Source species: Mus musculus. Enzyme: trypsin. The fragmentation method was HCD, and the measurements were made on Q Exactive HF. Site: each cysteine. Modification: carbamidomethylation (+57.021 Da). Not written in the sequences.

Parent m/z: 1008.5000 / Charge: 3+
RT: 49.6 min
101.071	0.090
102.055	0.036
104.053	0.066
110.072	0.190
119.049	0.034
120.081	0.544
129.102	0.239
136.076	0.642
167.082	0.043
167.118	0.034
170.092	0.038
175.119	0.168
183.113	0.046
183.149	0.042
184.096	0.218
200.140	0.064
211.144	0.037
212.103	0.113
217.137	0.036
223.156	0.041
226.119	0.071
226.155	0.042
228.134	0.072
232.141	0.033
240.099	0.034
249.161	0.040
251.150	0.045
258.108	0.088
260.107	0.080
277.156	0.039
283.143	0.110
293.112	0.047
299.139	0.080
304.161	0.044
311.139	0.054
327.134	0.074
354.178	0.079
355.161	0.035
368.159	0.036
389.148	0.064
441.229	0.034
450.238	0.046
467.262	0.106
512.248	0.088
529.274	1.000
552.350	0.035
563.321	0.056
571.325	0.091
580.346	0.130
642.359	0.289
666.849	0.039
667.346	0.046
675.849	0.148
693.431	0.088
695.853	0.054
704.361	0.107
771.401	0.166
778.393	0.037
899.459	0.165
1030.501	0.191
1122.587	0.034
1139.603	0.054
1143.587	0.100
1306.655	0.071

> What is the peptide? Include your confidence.
LPANALLGEENK(succ)GFYYLMQELPQER - 0.99

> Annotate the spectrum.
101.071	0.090 [immonium Q]
102.055	0.036 [immonium E]
104.053	0.066 [immonium M]
110.072	0.190 [none]
119.049	0.034 [none]
120.081	0.544 [immonium F]
129.102	0.239 [none]
136.076	0.642 [immonium Y]
167.082	0.043 [none]
167.118	0.034 [none]
170.092	0.038 [none]
175.119	0.168 [y1]
183.113	0.046 [none]
183.149	0.042 [a2]
184.096	0.218 [none]
200.140	0.064 [none]
211.144	0.037 [b2]
212.103	0.113 [none]
217.137	0.036 [none]
223.156	0.041 [none]
226.119	0.071 [int. PQ]
226.155	0.042 [none]
228.134	0.072 [none]
232.141	0.033 [none]
240.099	0.034 [int. QE-H2O]
249.161	0.040 [int. YL-CO]
251.150	0.045 [none]
258.108	0.088 [int. QE]
260.107	0.080 [int. MQ]
277.156	0.039 [int. YL]
283.143	0.110 [int. PAN]
293.112	0.047 [none]
299.139	0.080 [int. YY-CO]
304.161	0.044 [y2]
311.139	0.054 [int. FY]
327.134	0.074 [int. YY]
354.178	0.079 [int. PANA]
355.161	0.035 [int. PQE]
368.159	0.036 [int. GFY]
389.148	0.064 [int. MQE]
441.229	0.034 [y7-H2O^2]
450.238	0.046 [y7^2]
467.262	0.106 [b5]
512.248	0.088 [y4-NH3]
529.274	1.000 [y4]
552.350	0.035 [a6]
563.321	0.056 [b6-NH3]
571.325	0.091 [none]
580.346	0.130 [b6]
642.359	0.289 [y5]
666.849	0.039 [b12-H2O^2]
667.346	0.046 [b12-H2O^2 13C]
675.849	0.148 [b12^2]
693.431	0.088 [b7]
695.853	0.054 [b13-NH3^2]
704.361	0.107 [b13^2]
771.401	0.166 [y6]
778.393	0.037 [none]
899.459	0.165 [y7]
1030.501	0.191 [y8]
1122.587	0.034 [b11]
1139.603	0.054 [none]
1143.587	0.100 [y9]
1306.655	0.071 [y10]

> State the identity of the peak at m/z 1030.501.
m/z 1030.501, ion y8, the last 8 residues (MQELPQER), charge 1+.